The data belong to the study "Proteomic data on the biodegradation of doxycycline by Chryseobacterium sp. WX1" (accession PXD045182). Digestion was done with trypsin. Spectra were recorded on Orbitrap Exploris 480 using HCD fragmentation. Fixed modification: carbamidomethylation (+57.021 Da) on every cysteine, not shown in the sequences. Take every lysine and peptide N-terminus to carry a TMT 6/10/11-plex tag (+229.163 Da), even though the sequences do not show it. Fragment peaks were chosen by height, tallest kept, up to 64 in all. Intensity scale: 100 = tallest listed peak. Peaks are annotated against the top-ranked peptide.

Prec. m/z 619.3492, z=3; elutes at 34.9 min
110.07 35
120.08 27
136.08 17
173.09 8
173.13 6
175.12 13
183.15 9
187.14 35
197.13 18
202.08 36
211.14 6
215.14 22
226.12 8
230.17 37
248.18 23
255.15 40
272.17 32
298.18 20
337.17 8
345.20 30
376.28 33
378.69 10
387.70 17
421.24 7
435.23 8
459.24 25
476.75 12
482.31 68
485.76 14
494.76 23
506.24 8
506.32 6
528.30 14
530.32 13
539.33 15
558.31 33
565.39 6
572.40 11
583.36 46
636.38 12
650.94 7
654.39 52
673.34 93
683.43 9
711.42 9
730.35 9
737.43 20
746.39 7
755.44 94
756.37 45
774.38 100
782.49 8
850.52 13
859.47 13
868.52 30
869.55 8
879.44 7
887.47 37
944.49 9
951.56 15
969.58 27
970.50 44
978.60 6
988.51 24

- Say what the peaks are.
  y1 +R 175.12
y2 +P 272.17
y4 +PI 482.31
y5 +T 583.36
y6 +A 654.39
y7 +T 755.44
y8 +L 868.52
y9 +T 969.58
b1 +N[Deamidated] 345.20
b2 +N 459.24
b3 +V 558.31
b4 +D 673.34
b5 +T 774.38
b6 +L 887.47
b7 +T 988.51
y2-17 255.15
y6-18 636.38
y7-18 737.43
y8-18 850.52
y9-18 951.56
b5-18 756.37
b7-18 970.50
a3 530.32
a5 746.39
a6 859.47
int. TA 173.09
int. PI-28 183.15
int. TL-28 187.14
int. TL-18 197.13
int. PI 211.14
int. TL 215.14
cleaved tag 230.17

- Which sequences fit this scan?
  N[Deamidated]NVDTLTLTATPIPR
Match confidence: confident

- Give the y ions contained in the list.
  y1, y2, y4, y5, y6, y7, y8 and y9.